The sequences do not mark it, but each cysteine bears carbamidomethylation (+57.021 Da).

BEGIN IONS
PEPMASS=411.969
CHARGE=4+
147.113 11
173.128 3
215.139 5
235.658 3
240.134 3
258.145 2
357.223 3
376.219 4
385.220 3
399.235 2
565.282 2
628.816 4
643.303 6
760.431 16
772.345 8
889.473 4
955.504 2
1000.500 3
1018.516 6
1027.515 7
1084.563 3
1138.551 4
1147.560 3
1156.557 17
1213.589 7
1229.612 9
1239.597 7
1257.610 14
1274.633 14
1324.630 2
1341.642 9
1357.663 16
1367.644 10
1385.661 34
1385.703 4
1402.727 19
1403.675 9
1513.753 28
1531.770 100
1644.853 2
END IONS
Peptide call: LERVEEELRDTQK
Match confidence: 0.99
Mods: none
Bond coverage: 9 of 12
Order taken from the database: L8-D10, T11-Q12
Annotated peaks: 1531.770 y12, 1513.753 y12-H2O, 1402.727 y11, 760.431 y6, 147.113 y1, 1018.516 y8, 215.139 a2, 889.473 y7, 376.219 y3, 1385.703 y11-NH3, 385.220 internal-ERV, 1000.500 y8-H2O, 1147.560 y9, 565.282 y9-H2O++, 1644.853 precursor, 399.235 b3, 258.145 y2-NH3

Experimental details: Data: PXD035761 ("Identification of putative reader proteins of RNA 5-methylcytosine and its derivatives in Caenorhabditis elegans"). The sample derives from Caenorhabditis elegans. Protein cleavage by trypsin. What were the spectra measured on? Q Exactive. Fragment peaks have been charge-reduced to 1+ wherever their charge could be determined.